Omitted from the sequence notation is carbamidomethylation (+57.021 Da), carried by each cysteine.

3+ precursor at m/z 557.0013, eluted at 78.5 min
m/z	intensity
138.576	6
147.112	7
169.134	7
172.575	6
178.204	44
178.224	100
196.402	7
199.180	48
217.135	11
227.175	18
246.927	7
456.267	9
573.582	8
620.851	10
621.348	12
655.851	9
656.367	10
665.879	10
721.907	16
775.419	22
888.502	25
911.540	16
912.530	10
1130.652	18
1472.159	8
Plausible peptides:
* LILAQK[GG]LSELAVEK | 0.90
Mods: a diglycine remnant of ubiquitin on K6 | Formula: C75H133N19O23 | Calculated monoisotopic mass: 1667.9822 Da | Bond coverage: 4 of 13 | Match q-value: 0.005 | From protein: WD repeat and HMG-box DNA-binding protein 1 (WDHD1, O75717) | Taxon: Homo sapiens | Neutral mass: 1667.982 Da | Order not shown by the fragments: L3-K6, S8-E13
Annotated peaks: 147.112 (y1) | 775.419 (y7) | 888.502 (y8) | 721.907 (y12^2) | 227.175 (b2) | 620.851 (y10-H2O^2) | 656.367 (y11-H2O^2) | 199.180 (a2) | 621.348 (y10-H2O^2 M+1)

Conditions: Organism(s): Homo sapiens. Sample conditions: strain: HEK293T; material: cells; genotype: mysterin RING finger and ATPase mutant (H4014N/K2426A/K2775A) overexpression; extract: K-ε-GG ubiquitin remnant peptide enrichment. The proteins had been digested by trypsin. Measured on Orbitrap Fusion Lumos (HCD).